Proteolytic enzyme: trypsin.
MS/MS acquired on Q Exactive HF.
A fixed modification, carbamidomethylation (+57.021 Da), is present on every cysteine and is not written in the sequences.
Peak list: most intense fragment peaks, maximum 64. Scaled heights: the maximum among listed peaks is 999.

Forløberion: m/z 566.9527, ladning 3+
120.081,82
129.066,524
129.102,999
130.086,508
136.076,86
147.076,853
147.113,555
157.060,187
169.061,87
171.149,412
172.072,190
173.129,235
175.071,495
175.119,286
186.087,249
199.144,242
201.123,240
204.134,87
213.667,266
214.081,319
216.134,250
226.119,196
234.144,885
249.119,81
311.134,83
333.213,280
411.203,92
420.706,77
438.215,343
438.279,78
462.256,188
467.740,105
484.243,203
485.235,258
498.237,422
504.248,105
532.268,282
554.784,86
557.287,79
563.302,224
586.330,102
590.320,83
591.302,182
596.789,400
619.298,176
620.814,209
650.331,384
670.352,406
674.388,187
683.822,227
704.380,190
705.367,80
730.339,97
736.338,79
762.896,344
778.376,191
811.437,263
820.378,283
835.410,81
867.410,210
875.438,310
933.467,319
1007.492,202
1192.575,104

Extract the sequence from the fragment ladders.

The precursor, m/z 566.9527 with charge state 3+, has neutral mass 1697.836 Da.

y ladder as read from the C-terminus, with water plus a proton (19.018) as the base:
y1 147.113: +128.095 = K
y2 234.144: +87.031 = S
y3 333.213: +99.069 = V
y4 462.256: +129.043 = E
y5 591.302: +129.046 = E
y6 704.380: +113.078 = L/I
From the last y ion to the intact peptide (MH+): 994.46 = a stretch that the mass alone does not identify

The b-ion series, read from the N-terminus, with a start of 1.007 (one proton):
b2 175.071: +174.064 = tentatively S + S
b(n) 730.339: +555.268 = a stretch that the mass alone does not identify
b(n) 867.410: +137.071 = H

b 867.410 plus y 704.380 differs from the neutral mass plus two protons by 128.06 = Q

Result: [174.064][555.268]HQLEEVSK, incomplete where a mass is shown. I and L are not distinguished.

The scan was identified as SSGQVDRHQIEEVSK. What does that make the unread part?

The gap of 174.064 is SS, calculated 174.064.
The gap of 555.268 is GQVDR, calculated 555.277.
Peptide mass: 1697.833 Da (calculated).

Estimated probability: 99%
Fragment annotation:
147.113,y1
234.144,y2
333.213,y3
462.256,y4
591.302,y5
704.380,y6
563.302,y9^2
620.814,y10^2
670.352,y11^2
762.896,y13^2
175.071,b2
730.339,b7
867.410,b8
498.237,b9^2
554.784,b10^2
619.298,b11^2
683.822,b12^2
129.102,y1-H2O
130.086,y1-NH3
216.134,y2-H2O
157.060,b2-H2O
214.081,b3-H2O
147.076,a2
186.087,internal-GQ